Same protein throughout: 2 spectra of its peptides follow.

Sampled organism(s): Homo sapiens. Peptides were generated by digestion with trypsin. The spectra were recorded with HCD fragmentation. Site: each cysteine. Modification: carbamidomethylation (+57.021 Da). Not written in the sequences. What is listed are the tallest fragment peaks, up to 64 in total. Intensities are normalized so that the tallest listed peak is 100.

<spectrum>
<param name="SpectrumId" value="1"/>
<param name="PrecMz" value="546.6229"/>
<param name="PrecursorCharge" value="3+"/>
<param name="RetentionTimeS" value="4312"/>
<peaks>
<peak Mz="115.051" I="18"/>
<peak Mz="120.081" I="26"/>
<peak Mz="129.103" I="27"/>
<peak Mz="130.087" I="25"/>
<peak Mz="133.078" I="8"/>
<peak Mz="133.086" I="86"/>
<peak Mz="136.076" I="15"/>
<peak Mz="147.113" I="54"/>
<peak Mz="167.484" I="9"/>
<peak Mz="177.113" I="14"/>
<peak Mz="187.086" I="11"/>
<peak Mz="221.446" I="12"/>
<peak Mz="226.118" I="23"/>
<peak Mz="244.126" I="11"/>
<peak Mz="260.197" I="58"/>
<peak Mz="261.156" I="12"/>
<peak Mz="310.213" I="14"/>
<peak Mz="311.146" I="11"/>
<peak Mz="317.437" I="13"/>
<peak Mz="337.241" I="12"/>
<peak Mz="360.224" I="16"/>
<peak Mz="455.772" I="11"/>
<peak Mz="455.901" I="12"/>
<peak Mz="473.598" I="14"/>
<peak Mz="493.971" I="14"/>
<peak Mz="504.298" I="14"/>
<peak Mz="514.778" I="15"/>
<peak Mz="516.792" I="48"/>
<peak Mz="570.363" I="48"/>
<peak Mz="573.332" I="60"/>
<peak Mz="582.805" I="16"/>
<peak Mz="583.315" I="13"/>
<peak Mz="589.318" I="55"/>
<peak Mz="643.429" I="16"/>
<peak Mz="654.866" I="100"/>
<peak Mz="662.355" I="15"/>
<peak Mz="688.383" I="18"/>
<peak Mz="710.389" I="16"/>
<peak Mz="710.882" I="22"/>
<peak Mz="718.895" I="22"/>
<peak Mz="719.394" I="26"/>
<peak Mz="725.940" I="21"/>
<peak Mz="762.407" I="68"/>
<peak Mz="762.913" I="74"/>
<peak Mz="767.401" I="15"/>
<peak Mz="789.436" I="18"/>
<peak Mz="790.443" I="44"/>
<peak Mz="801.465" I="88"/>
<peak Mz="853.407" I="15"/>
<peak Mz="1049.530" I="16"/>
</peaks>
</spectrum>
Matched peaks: 147.113 = y1 | 260.197 = y2 | 589.318 = y5 | 789.436 = y7 | 516.792 = y9++ | 573.332 = y10++ | 654.866 = y11++ | 718.895 = y12++ | 762.407 = y13++ | 115.051 = b1 | 1049.530 = b9 | 129.103 = y1-H2O | 130.087 = y1-NH3 | 710.389 = y12-NH3++ | 136.076 = Y immonium | 719.394 = y12++ isotope | 762.913 = y13++ isotope
What it could be:
1. [Carbamyl]-ASQYLSRSIAEEIK (0.99)

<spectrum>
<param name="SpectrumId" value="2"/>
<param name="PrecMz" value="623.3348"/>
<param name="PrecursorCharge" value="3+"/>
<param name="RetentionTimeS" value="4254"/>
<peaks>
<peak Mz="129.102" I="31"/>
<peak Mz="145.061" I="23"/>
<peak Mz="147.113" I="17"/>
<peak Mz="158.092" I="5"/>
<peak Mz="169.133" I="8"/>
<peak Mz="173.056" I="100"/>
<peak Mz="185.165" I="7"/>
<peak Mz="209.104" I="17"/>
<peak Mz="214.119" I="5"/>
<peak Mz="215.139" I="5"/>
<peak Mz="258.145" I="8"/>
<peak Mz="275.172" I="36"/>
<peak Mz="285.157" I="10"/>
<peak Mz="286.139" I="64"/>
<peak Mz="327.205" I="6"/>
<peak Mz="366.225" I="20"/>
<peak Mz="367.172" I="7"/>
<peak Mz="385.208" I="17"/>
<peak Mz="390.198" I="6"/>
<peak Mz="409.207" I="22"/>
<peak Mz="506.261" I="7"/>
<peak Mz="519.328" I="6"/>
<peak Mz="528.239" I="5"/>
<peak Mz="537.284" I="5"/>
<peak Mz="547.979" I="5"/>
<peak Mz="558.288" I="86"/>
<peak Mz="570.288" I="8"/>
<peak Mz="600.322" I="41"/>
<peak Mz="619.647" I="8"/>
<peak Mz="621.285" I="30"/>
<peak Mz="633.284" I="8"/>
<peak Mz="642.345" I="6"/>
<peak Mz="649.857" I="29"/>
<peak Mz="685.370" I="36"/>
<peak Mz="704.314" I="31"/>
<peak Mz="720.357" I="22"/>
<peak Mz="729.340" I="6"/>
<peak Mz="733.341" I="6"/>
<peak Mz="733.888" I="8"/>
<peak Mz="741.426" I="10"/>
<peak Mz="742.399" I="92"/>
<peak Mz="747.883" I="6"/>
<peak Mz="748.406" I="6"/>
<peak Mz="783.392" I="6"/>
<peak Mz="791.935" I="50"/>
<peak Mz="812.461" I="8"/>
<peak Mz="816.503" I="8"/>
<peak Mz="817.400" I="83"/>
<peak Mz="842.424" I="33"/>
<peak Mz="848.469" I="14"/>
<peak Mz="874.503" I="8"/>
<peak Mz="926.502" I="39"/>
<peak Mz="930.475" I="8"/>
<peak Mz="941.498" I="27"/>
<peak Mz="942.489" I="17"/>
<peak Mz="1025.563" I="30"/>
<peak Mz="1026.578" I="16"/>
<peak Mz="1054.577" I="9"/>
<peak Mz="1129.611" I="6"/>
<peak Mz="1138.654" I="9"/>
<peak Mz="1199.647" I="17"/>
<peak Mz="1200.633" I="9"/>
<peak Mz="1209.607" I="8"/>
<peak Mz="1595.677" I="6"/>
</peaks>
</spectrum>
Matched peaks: 147.113 = y1 | 275.172 = y3 | 390.198 = y4 | 558.288 = y6 | 1199.647 = y12 | 600.322 = y12++ | 649.857 = y13++ | 685.370 = y14++ | 742.399 = y15++ | 791.935 = y16++ | 848.469 = y17++ | 173.056 = b1 | 286.139 = b2 | 385.208 = b3 | 570.288 = b5 | 129.102 = y1-H2O | 733.888 = y15-NH3++ | 145.061 = a1 | 258.145 = a2 | 214.119 = internal VN | 285.157 = internal VNA | 327.205 = internal LVN
What it could be:
1. [Carbamyl]-ELVNAVATVRVDPADGAK (0.99)

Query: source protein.
Ankyrin repeat domain-containing protein SOWAHC (SOWAHC, Q53LP3).

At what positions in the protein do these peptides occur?
ELVNAVATVRVDPADGAK (58-75), ASQYLSRSIAEEIK (378-391).

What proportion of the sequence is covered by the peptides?
The protein has 525 residues and they cover 32 of them (6%).